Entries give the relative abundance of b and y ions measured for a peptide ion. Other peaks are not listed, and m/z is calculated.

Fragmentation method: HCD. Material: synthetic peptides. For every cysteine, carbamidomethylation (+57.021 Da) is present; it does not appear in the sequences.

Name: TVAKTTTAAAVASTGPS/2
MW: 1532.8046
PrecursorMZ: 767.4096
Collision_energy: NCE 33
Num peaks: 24
201.123 9 b2
203.103 100 y2
260.124 38 y3
272.160 2 b3
361.172 14 y4
387.721 2 b8^2+
400.255 3 b4
423.240 16 b9^2+
448.204 8 y5
458.759 23 b10^2+
501.303 4 b5
508.293 8 b11^2+
519.241 5 y6
543.811 2 b12^2+
602.351 2 b6
618.309 2 y7
703.398 2 b7
774.436 6 b8
845.473 10 b9
916.510 27 b10
1015.578 8 b11
1086.615 4 b12
1173.647 2 b13
1331.717 1 b15

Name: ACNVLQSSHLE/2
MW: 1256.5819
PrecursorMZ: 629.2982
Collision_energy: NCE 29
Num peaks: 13
232.075 54 b2
261.145 3 y2
346.118 37 b3
398.203 12 y3
445.186 31 b4
485.235 8 y4
558.270 5 b5
572.267 39 y5
593.780 9 y10^2+
700.326 31 y6
813.410 100 y7
912.479 25 y8
1026.521 63 y9

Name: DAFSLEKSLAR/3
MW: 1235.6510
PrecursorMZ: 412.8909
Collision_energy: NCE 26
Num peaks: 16
175.119 2 y1
187.071 13 b2
246.156 3 y2
287.687 2 y5^2+
334.140 1 b3
352.208 3 y6^2+
359.240 3 y3
408.751 14 y7^2+
446.272 13 y4
452.267 55 y8^2+
525.801 100 y9^2+
561.319 8 y10^2+
574.367 9 y5
703.410 10 y6
816.494 4 y7
903.526 1 y8

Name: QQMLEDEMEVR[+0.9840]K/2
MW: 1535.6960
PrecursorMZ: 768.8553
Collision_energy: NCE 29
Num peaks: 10
147.113 52 y1
257.124 63 b2
304.198 59 y2
403.266 35 y3
663.349 16 y5
792.392 15 y6
907.419 52 y7
1036.462 100 y8
1149.546 46 y9
1280.586 43 y10

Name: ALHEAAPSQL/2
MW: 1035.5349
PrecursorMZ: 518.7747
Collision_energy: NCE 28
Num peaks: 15
132.102 12 y1
260.160 8 y2
297.156 2 b6^2+
322.187 6 b3
345.682 22 b7^2+
347.193 3 y3
389.198 8 b8^2+
444.245 14 y4
451.230 9 b4
453.227 6 b9^2+
522.267 22 b5
593.304 100 b6
690.357 5 b7
777.389 11 b8
905.448 12 b9

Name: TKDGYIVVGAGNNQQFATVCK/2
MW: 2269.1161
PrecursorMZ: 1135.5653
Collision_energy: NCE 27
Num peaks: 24
230.150 6 b2
307.143 40 y2
406.212 19 y3
507.260 20 y4
565.262 20 b5
578.297 20 y5
678.346 37 b6
725.365 13 y6
777.414 62 b7
876.483 66 b8
933.504 15 b9
1004.541 31 b10
1095.525 8 y9
1209.568 8 y10
1266.590 43 y11
1337.627 17 y12
1394.648 100 y13
1493.717 62 y14
1592.785 46 y15
1692.834 7 b16
1705.869 16 y16
1763.871 10 b17
1864.919 6 b18
1963.987 7 b19

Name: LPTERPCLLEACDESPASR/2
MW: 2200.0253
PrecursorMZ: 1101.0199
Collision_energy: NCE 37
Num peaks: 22
175.119 50 y1
211.144 11 b2
262.151 10 y2
312.192 11 b3
430.241 30 y4
517.273 61 y5
597.336 34 b5
646.315 100 y6
880.906 26 y15^2+
921.373 8 y8
945.428 11 y16^2+
967.503 7 b8
992.410 37 y9
1044.478 12 y18^2+
1121.453 15 y10
1209.630 20 b10
1234.537 17 y11
1280.667 7 b11
1555.724 54 b13
1604.704 50 y14
1684.767 11 b14
1771.799 7 b15